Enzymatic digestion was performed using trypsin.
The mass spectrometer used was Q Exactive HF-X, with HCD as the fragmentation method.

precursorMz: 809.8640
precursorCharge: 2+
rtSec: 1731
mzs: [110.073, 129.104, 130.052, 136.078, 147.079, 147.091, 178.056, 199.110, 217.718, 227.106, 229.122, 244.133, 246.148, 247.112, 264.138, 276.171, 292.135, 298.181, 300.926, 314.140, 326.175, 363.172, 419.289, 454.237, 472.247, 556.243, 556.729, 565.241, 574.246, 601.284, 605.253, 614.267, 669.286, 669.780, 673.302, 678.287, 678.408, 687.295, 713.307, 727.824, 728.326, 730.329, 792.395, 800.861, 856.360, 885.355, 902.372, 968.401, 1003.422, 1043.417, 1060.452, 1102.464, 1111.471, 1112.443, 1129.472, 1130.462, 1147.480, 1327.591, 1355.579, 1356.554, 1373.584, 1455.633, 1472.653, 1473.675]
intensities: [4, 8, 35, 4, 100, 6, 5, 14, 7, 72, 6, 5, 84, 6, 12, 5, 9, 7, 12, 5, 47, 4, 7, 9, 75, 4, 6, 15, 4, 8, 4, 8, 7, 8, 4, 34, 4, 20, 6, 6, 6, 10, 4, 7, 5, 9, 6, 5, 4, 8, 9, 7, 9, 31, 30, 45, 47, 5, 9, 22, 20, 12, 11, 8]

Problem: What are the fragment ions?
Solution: y1 (147.079), y2 (246.148), y4 (472.247), y13 (1327.591), b2 (292.135), b3 (363.172), b5 (601.284), b6 (730.329), b8 (902.372), b9 (1003.422), b10 (1060.452), b11 (1147.480), b11²⁺ (574.246), b13 (1373.584), b13²⁺ (687.295), b14 (1472.653), y1-NH3 (130.052), y2-NH3 (229.122), y4-H2O (454.237), b6-NH3 (713.307), b8-NH3 (885.355), b10-NH3 (1043.417), b11-H2O (1129.472), b11-NH3 (1130.462), b11-H2O²⁺ (565.241), b12-NH3²⁺ (614.267), b13-H2O (1355.579), b13-NH3 (1356.554), b13-H2O²⁺ (678.287), b14-NH3 (1455.633), b14-H2O²⁺ (727.824), b14-NH3²⁺ (728.326), a2 (264.138), parent-H2O²⁺ (800.861), PE-CO internal (199.110), PE internal (227.106), SPE internal (314.140), PEV internal (326.175), H immonium (110.073), Y immonium (136.078)

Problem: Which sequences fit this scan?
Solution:
#1 QYATHEGDTGSPEVQ - 99%

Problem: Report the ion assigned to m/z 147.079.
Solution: That's y1 at m/z 147.079, in other words the last residue (Q), charge 1+.

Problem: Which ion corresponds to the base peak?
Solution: m/z 147.079 is due to y1, that is, the last residue (Q), charge 1+.